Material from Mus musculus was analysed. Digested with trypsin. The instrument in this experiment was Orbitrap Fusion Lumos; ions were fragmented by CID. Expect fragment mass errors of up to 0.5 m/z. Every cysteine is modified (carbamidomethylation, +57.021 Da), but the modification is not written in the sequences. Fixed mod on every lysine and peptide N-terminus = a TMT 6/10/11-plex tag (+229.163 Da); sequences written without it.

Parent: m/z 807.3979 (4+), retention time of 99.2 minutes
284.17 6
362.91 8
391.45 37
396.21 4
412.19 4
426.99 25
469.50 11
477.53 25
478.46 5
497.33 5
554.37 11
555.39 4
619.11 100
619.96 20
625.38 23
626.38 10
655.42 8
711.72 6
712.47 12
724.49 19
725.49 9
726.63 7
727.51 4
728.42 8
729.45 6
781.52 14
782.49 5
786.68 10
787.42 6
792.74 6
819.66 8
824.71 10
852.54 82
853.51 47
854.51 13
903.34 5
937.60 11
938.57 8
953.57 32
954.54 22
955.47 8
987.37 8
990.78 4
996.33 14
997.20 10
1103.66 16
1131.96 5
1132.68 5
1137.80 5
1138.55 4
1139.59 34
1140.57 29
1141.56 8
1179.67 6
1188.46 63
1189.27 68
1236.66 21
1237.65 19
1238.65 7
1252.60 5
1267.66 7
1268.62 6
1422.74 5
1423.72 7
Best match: GPP[Oxidation]GAVGAP[Oxidation]GPQGFQGPAGEPGEP[Oxidation]GQTGPAGPR, very weak
Neutral mass: 3225.562 Da
Fragment annotation: y13^2 at 619.11; b8 at 852.54; y25^2 at 1188.46; b8+i at 853.51; b7^2 at 391.45; y12 at 1139.59; y10 at 953.57; y12+i at 1140.57; b8^2 at 426.99; y10^2 at 477.53; b5 at 625.38; y10+i at 954.54; y13 at 1236.66; b6 at 724.49; y13+i at 1237.65; b7 at 781.52; b20^2 at 996.33; y6 or b4 at 554.37; a9 at 937.60; y18^2 at 824.71; b5+i at 626.38; b6+i at 725.49; y7 at 655.42; b6^2 at 362.91; y15 at 1422.74; b7+i at 782.49; b23^2 at 1137.80; y21^2 at 990.78